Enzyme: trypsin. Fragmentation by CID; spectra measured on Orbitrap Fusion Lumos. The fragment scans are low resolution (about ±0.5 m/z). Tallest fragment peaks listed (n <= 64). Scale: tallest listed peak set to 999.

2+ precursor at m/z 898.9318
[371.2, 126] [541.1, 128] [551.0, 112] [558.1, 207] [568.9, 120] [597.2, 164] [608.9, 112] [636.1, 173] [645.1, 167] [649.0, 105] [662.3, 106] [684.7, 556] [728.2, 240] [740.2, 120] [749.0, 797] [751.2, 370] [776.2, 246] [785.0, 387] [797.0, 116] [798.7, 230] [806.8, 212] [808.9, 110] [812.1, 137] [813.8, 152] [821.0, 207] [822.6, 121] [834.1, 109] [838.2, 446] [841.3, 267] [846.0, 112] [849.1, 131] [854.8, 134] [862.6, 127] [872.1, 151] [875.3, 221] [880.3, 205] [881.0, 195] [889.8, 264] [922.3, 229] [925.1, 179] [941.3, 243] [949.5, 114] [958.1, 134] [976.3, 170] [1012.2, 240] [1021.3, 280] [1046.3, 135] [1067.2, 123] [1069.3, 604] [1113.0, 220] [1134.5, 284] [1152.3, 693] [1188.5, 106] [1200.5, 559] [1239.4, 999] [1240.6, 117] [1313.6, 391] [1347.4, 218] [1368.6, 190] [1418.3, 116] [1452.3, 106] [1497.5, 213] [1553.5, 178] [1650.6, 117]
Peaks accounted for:
- 636.1: y(5)
- 751.2: y(6) +D
- 838.2: y(7) +S
- 925.1: y(8) +S
- 1012.2: y(9) +S
- 1069.3: y(10) +G
- 1200.5: y(11) +M
- 1313.6: y(12) +I
- 1497.5: y(14) +AI
- 749.0: y(14)^2+
- 798.7: y(15)^2+ +V
- 371.2: b(4)
- 597.2: b(6) +II
- 728.2: b(7) +M
- 872.1: b(9) +GS
- 1046.3: b(11) +SS
- 1347.4: b(13) +DW
- 1650.6: b(16) +ATM
- 941.3: b(10)-H2O
- 889.8: precursor-H2O^2+
Peptide: AEVAIIMGSSSDWATMK
Estimated confidence: firm, 99%
Molecular formula: C77H125N19O26S2 | Error: +0.3 ppm | Cleavages seen: 13 of 16 | Observed mass: 1795.849 Da | Order taken from the database: A1-E2, A14-M16